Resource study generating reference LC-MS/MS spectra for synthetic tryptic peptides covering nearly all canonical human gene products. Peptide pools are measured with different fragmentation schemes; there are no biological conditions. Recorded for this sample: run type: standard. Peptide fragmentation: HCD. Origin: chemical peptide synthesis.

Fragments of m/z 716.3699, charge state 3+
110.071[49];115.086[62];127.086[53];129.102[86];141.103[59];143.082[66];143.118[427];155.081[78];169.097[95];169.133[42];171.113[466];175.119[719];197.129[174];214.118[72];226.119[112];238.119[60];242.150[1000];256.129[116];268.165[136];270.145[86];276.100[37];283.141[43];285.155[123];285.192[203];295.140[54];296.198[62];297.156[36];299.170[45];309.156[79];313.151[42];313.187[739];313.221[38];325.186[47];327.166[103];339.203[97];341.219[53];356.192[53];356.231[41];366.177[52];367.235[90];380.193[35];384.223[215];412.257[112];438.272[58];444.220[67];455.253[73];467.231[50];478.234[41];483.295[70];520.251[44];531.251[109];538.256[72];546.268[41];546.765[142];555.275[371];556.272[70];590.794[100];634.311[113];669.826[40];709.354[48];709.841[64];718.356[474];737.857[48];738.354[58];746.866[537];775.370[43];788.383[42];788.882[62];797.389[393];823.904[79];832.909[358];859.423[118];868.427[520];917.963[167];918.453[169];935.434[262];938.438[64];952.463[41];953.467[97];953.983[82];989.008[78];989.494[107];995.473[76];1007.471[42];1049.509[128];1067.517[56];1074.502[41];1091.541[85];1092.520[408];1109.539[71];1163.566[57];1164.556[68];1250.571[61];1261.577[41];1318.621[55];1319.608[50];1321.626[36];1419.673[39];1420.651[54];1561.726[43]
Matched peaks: y1 175.119 | y4 444.220 | y5 531.251 | y10(2+) 478.234 | y12 1109.539 | y12(2+) 555.275 | y13(2+) 590.794 | y14(2+) 634.311 | y15(2+) 669.826 | y16(2+) 718.356 | y17(2+) 746.866 | y18(2+) 797.389 | y19(2+) 832.909 | y20(2+) 868.427 | y21(2+) 917.963 | b2 171.113 | b3 242.150 | b4 313.187 | b5 412.257 | b6 483.295 | y10-NH3 938.438 | y11-NH3 995.473 | y12-H2O 1091.541 | y12-NH3 1092.520 | y12-H2O(2+) 546.268 | y12-NH3(2+) 546.765 | y15-NH3 1321.626 | y16-H2O(2+) 709.354 | y16-NH3(2+) 709.841 | y17-H2O(2+) 737.857 | y17-NH3(2+) 738.354 | y18-H2O(2+) 788.383 | y18-NH3(2+) 788.882 | y19-H2O(2+) 823.904 | y20-H2O(2+) 859.423 | a2 143.118 | a4 285.192 | internal-AA-CO 115.086 | internal-GP-CO 127.086 | internal-PA-CO 141.103 | internal-AA 143.082 | internal-GP 155.081 | internal-PA 169.097 | internal-GPA 226.119 | internal-TGP-H2O 238.119 | internal-TGP 256.129 | internal-PGPG 309.156 | internal-GPAS 313.151 | internal-ATGP 327.166 | internal-VAAV 341.219 | internal-PGPGG 366.177
Peptide call: AVAAVAATGPASAPGPGGGRSGPDR [0.99]
Modifications: none; Chemical formula: C89H147N31O31; Calculated monoisotopic mass: 2146.0879 Da; Mass error: -0.0 ppm; Cleavages seen: 16 of 24